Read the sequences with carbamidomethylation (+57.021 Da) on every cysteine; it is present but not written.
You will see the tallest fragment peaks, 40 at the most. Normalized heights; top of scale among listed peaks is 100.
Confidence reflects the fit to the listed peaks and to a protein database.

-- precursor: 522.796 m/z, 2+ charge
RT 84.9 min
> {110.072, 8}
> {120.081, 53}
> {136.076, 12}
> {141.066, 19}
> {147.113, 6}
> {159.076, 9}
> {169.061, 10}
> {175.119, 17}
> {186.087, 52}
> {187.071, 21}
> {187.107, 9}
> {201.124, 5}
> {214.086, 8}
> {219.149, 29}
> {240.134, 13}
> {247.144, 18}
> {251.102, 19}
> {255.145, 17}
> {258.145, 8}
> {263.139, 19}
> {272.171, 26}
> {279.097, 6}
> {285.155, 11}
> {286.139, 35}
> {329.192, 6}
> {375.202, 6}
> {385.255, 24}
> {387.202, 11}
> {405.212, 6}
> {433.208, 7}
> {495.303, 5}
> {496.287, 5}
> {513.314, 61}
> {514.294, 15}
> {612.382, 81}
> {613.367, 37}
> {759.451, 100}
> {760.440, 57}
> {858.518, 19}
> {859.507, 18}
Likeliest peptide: AN(deam)VFVQLPR - very high
Formula: C48H77N13O13 | Backbone bonds with an ion: 7 of 8 | Precursor neutral mass: 1043.577 Da
Fragment ions:
175.119,y1
272.171,y2
385.255,y3
513.314,y4
612.382,y5
759.451,y6
858.518,y7
187.071,b2
286.139,b3
433.208,b4
255.145,y2-NH3
495.303,y4-H2O
496.287,y4-NH3
169.061,b2-H2O
159.076,a2
258.145,a3
405.212,a4
219.149,internal VF-CO
247.144,internal VF
375.202,internal FVQ
120.081,imm F

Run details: Biological source: Homo sapiens. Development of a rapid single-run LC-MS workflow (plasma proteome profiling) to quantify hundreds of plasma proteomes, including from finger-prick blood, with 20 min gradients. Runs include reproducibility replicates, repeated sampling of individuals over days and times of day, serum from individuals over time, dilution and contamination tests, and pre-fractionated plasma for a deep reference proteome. Experimental condition: extract: depleted plasma, basic reversed-phase peptide fraction; fraction: 1. The enzyme used for digestion was trypsin. Fragmentation type: HCD.